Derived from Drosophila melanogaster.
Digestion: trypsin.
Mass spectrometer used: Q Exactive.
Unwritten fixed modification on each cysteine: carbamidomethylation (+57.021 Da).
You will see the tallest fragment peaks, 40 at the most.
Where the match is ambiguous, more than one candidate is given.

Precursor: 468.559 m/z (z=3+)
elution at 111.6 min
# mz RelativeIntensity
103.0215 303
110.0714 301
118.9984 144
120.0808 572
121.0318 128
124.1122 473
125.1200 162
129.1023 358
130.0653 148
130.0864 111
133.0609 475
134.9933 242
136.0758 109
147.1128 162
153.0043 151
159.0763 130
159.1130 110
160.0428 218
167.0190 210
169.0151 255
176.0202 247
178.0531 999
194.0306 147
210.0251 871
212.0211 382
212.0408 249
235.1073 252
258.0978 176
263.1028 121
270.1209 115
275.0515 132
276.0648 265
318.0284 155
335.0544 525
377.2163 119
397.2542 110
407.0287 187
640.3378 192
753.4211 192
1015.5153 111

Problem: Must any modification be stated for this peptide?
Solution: Modifications to report: none.

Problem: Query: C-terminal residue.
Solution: Lysine, K.

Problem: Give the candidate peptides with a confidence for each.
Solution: DCIDFLQDHLK
Est. probability: 99%

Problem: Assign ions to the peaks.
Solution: 110.0714: immonium H, 120.0808: immonium F, 129.1023: y_1-H2O, 130.0864: y_1-NH3, 147.1128: y_1, 276.0648: b_2, 377.2163: y_6²⁺, 397.2542: y_3, 640.3378: y_5, 753.4211: y_6, 1015.5153: y_8

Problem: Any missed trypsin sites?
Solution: There are none.

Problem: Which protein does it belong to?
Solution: RalA-binding protein 1 (Rlip, Q9VDG2), residues 212 to 222.